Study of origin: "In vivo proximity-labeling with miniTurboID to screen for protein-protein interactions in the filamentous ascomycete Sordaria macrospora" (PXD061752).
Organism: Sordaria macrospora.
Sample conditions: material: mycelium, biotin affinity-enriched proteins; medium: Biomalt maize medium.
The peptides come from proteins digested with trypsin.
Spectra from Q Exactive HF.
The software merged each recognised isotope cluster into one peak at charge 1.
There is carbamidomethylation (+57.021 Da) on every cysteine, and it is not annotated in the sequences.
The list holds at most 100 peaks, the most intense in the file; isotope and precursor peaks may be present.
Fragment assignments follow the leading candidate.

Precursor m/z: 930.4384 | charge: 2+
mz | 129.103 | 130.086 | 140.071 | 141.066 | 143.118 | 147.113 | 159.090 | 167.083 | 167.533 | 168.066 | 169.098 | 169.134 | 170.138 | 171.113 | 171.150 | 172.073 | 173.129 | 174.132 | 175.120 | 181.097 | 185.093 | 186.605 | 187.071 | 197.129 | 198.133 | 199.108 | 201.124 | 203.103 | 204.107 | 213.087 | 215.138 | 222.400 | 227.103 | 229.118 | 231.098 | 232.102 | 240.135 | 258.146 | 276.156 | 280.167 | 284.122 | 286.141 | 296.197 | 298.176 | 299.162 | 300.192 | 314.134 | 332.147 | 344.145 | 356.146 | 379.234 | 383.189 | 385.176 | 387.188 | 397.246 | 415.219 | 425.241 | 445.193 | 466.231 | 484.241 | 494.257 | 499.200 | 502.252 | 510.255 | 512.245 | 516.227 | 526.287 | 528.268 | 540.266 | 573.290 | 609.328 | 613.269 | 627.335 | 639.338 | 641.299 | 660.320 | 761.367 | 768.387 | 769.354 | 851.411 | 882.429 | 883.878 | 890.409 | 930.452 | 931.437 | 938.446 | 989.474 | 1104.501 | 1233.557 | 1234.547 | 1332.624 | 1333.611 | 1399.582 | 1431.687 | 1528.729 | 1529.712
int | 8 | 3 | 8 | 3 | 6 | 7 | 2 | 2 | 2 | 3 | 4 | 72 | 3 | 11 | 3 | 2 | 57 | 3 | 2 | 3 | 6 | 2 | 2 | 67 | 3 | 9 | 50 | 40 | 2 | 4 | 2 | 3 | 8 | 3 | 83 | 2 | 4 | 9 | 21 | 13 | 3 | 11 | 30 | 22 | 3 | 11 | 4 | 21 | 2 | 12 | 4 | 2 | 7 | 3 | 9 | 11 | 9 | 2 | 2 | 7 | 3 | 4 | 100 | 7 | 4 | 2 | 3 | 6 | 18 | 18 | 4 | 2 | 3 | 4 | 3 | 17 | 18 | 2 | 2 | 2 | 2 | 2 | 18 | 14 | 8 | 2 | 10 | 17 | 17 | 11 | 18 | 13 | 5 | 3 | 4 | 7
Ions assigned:
mz,ion
147.113,y(1)
276.156,y(2)
502.252,y(4)
573.290,y(5)
660.320,y(6)
761.367,y(7)
890.409,y(8)
989.474,y(9)
1104.501,y(10)
1233.557,y(11)
1332.624,y(12)
1431.687,y(13)
1528.729,y(14)
231.098,b(2)
332.147,b(3)
528.268,b(5)
627.335,b(6)
129.103,y(1)-18
130.086,y(1)-17
258.146,y(2)-18
387.188,y(3)-18
484.241,y(4)-18
213.087,b(2)-18
314.134,b(3)-18
510.255,b(5)-18
609.328,b(6)-18
203.103,a(2)
169.098,internal-AP
169.134,internal-PV-28
171.113,internal-TP-28
181.097,internal-TP-18
197.129,internal-PV
199.108,internal-TP
201.124,internal-VE-28
227.103,internal-PE
229.118,internal-VE
280.167,internal-TPV-18
296.197,internal-PVV
298.176,internal-TPV
344.145,internal-VED
356.146,internal-PEE
397.246,internal-TPVV
425.241,internal-PVVE
445.193,internal-DVET
540.266,internal-PVVED
639.338,internal-PVVEDV
170.138,internal-PV-28 isotope
198.133,internal-PV isotope
204.107,a(2) isotope
232.102,b(2) isotope
Peptide call: TETPVVEDVETSAPEEK 0.99
Modified residues: none
Calculated mass: 1858.8684 Da
Matched intensity: 76%
Bond coverage: 14 of 16
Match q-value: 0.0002
Organism: Sordaria macrospora
Precursor neutral mass: 1858.862 Da
Order not shown by the fragments: T1-E2, P14-E15